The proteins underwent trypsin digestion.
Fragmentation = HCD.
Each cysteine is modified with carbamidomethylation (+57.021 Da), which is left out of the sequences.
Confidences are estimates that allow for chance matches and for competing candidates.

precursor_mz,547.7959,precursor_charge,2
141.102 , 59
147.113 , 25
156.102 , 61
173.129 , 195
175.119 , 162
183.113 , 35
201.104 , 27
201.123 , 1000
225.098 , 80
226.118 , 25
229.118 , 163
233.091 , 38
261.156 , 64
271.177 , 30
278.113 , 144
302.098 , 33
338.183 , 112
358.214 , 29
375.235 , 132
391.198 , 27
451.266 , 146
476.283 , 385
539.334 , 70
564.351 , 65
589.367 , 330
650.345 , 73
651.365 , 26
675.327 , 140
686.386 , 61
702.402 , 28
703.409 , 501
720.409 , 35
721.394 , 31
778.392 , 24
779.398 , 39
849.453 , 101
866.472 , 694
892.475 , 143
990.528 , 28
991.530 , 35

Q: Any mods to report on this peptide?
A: No, none.

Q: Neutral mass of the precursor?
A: The m/z less the proton mass (1.00728), all multiplied by 2, is 1093.577 Da.

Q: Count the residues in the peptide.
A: 9 residues.

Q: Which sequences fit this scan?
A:
1. DIYNLTSLR | 99%

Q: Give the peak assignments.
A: {"175.119": "y1", "201.123": "a2", "229.118": "b2", "271.177": "y2-NH3", "278.113": "int YN", "375.235": "y3", "391.198": "int IYN", "476.283": "y4", "589.367": "y5", "686.386": "y6-NH3", "703.409": "y6", "849.453": "y7-NH3", "866.472": "y7"}
Probable co-eluting peptide: SHILISSLLGEDLNK, 3+, precursor 546.97. Ions: y1 147.113, b2 225.098, y2 261.156, b3 338.183, b4 451.266, b5 564.351, y6 675.327